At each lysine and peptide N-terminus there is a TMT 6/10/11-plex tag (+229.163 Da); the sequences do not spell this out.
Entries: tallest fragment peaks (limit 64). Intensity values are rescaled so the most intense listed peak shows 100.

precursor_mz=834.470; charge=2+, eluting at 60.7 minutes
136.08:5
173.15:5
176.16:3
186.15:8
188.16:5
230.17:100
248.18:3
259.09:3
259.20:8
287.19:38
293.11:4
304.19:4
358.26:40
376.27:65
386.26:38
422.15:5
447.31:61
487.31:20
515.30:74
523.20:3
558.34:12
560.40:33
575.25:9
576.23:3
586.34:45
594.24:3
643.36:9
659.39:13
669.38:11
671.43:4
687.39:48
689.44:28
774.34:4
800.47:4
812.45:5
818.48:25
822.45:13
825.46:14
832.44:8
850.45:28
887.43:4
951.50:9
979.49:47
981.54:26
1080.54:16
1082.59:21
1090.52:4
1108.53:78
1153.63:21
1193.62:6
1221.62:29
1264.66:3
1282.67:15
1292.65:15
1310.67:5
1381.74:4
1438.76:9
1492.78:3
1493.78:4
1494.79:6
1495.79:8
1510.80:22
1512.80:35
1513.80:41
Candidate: GVEATYEEIAK - 90%
Modifications: only the fixed ones
Molecular formula: C69[13C]8H124N14[15N]2O24
Theoretical neutral mass: 1666.9183 Da
Cleavages seen: 10 of 10
Protein: Fat body protein 2 (Pdh, Q9VV42)
Position in protein: 86-96
Observed mass: 1666.925 Da
Stretches of unproven order: none
Fragment annotation: 376.27 y1, 447.31 y2, 560.40 y3, 689.44 y4, 818.48 y5, 981.54 y6, 1082.59 y7, 1153.63 y8, 1282.67 y9, 1381.74 y10, 287.19 b1, 386.26 b2, 515.30 b3, 586.34 b4, 687.39 b5, 850.45 b6, 979.49 b7, 1108.53 b8, 1221.62 b9, 1292.65 b10, 671.43 y4-18, 800.47 y5-18, 1264.66 y9-18, 669.38 b5-18, 832.44 b6-18, 1090.52 b8-18, 259.20 a1, 358.26 a2, 487.31 a3, 558.34 a4, 659.39 a5, 822.45 a6, 951.50 a7, 1080.54 a8, 1193.62 a9, 825.46 prec-18^2, 259.09 int EE, 293.11 int YE, 422.15 int YEE, 523.20 int TYEE, 136.08 imm(Y), 230.17 whole tag

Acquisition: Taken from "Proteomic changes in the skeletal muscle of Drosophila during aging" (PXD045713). Sample species: Drosophila melanogaster. Sample details: run type: fraction series; strain: w1118; material: thorax (skeletal muscle), male; mixed conditions: age 1 week and 8 weeks; fraction: 5. Enzyme used for proteolysis: trypsin. Data were collected with HCD fragmentation on Orbitrap Fusion.